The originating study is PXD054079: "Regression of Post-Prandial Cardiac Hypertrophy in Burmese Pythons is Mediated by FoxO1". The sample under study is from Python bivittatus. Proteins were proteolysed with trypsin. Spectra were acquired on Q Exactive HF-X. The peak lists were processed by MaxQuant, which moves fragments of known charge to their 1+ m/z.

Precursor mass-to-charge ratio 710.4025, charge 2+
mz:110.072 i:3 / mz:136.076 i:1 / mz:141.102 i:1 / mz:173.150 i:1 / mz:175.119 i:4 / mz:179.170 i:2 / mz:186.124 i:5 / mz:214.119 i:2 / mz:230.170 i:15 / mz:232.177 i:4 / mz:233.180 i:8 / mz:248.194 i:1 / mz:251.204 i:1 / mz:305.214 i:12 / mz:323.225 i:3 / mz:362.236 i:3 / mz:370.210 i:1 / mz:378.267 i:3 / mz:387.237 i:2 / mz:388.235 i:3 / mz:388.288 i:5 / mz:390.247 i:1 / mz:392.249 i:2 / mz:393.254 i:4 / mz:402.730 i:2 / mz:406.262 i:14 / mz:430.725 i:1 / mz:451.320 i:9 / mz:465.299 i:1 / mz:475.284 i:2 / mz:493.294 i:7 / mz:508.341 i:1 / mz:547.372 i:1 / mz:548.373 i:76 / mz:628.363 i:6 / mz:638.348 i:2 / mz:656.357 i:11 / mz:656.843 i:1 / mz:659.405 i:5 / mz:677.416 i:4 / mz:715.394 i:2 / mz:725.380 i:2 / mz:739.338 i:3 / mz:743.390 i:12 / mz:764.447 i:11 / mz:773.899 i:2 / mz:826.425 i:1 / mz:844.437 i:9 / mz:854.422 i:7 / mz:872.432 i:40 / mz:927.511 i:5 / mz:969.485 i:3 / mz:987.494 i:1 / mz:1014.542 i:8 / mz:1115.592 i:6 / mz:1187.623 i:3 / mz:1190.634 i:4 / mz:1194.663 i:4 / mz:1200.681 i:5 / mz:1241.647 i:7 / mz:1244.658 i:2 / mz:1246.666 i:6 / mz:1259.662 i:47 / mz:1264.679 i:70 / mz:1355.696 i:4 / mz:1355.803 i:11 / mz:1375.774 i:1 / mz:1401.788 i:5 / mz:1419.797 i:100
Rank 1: (+304.21)-TSYSEPK(+304.21)
Estimated confidence: 99%
Calculated mass: 1418.7902 Da | Mass error: +0.1 ppm | Intensity explained: 57% | Cleavages seen: 6 of 6 | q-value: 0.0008 | Protein match: LOW QUALITY PROTEIN: uncharacterized protein LOC103066558 (LOC103066558, A0A9F5IR96) | Location: 226-232 | Residues the ladder does not order: none
Matched peaks: imm Y (136.076), cleaved tag (305.214), a1+ (378.267), b1+ (406.262), y1+ (451.320), a2+ (465.299), b2-H2O+ (475.284), b2+ (493.294), y2+ (548.373), a3+ (628.363), b3-H2O+ (638.348), b3+ (656.357), y3-H2O+ (659.405), y3+ (677.416), a4+ (715.394), b4-H2O+ (725.380), b4+ (743.390), y4+ (764.447), a5+ (844.437), b5-H2O+ (854.422), b5+ (872.432), y5+ (927.511), b6+ (969.485), y6+ (1014.542), precursor+ (1419.797)